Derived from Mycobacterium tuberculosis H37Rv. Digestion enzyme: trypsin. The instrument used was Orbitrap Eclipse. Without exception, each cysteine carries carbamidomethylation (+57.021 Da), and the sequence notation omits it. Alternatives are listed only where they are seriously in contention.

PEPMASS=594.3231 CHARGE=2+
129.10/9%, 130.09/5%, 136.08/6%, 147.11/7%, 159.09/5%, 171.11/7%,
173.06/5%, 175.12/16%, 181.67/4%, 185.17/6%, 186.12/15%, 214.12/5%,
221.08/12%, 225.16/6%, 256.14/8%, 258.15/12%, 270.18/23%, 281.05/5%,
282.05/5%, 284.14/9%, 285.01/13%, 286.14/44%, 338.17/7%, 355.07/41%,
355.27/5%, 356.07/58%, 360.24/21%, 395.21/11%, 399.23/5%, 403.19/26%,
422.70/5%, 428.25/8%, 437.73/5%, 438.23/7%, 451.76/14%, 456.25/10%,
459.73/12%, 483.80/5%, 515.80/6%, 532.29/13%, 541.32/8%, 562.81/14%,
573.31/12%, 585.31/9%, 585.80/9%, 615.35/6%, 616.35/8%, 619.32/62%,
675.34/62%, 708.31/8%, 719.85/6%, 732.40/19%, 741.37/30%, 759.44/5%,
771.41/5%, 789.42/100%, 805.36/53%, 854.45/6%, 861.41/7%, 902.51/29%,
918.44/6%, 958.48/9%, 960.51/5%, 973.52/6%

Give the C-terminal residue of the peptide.
R, that is, arginine.

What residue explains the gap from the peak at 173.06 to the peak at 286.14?
A difference of 113.08 is observed; it matches leucine or isoleucine (L/I), residue mass 113.08.

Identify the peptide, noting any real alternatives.
DGLLGISGN(deam)GKR
Probability: 98%
Could also be: none found

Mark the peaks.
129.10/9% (unknown), 130.09/5% (unknown), 136.08/6% (unknown), 147.11/7% (unknown), 159.09/5% (unknown), 171.11/7% (internal GL),
173.06/5% (b2), 175.12/16% (y1), 181.67/4% (unknown), 185.17/6% (unknown), 186.12/15% (internal GK), 214.12/5% (unknown),
221.08/12% (unknown), 225.16/6% (unknown), 256.14/8% (unknown), 258.15/12% (a3), 270.18/23% (unknown), 281.05/5% (unknown),
282.05/5% (unknown), 284.14/9% (unknown), 285.01/13% (unknown), 286.14/44% (b3), 338.17/7% (unknown), 355.07/41% (unknown),
355.27/5% (unknown), 356.07/58% (unknown), 360.24/21% (y3), 395.21/11% (y8++), 399.23/5% (b4), 403.19/26% (unknown),
422.70/5% (unknown), 428.25/8% (a5), 437.73/5% (unknown), 438.23/7% (b5-H2O), 451.76/14% (y9++), 456.25/10% (b5),
459.73/12% (unknown), 483.80/5% (unknown), 515.80/6% (unknown), 532.29/13% (y5), 541.32/8% (unknown), 562.81/14% (unknown),
573.31/12% (unknown), 585.31/9% (unknown), 585.80/9% (unknown), 615.35/6% (unknown), 616.35/8% (unknown), 619.32/62% (y6),
675.34/62% (unknown), 708.31/8% (unknown), 719.85/6% (unknown), 732.40/19% (y7), 741.37/30% (unknown), 759.44/5% (unknown),
771.41/5% (y8-H2O), 789.42/100% (y8), 805.36/53% (unknown), 854.45/6% (unknown), 861.41/7% (unknown), 902.51/29% (y9),
918.44/6% (unknown), 958.48/9% (unknown), 960.51/5% (unknown), 973.52/6% (unknown)